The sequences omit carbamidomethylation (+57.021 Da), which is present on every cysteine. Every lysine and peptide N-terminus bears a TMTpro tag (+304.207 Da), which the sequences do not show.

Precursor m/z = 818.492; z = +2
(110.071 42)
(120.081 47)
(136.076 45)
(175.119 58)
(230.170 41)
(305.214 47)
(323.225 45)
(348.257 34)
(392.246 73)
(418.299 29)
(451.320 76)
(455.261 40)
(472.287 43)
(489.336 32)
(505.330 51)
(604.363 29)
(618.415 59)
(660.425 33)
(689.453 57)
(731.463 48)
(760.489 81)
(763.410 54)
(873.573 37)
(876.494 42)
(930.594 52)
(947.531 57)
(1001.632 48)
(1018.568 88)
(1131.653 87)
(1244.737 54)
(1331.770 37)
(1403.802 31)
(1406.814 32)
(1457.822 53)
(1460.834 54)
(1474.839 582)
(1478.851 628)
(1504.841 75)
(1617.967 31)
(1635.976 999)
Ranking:
1. SILAAIGAYPLSR [confident, 99%]
Theoretical neutral mass: 1634.9680 Da | Intensity explained: 51% | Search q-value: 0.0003 | From protein: Neuron-specific vesicular protein calcyon (Caly, P58821) | Position in protein: 144-156 | Protein's organism: Rattus norvegicus | Measured neutral mass: 1634.969 Da | Residues whose order the peaks leave open: P10-S12
Identified fragments:
  136.076 immonium Y
  175.119 y1
  305.214 tag ion
  392.246 b1
  455.261 y4-NH3
  472.287 y4
  505.330 b2
  618.415 b3
  689.453 b4
  760.489 b5
  763.410 y7
  873.573 b6
  876.494 y8
  930.594 b7
  947.531 y9
  1001.632 b8
  1018.568 y10
  1131.653 y11
  1244.737 y12
  1635.976 precursor

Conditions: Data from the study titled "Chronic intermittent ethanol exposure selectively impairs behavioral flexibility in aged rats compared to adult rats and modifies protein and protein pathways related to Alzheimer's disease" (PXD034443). The sample is from Rattus norvegicus. Sample conditions: material: hippocampus; time: aged (70 weeks old at start); tmt mix: ethanol gavage and water gavage rats; fraction: 2. Enzymatic digestion was performed using trypsin. These spectra were measured on Q Exactive HF.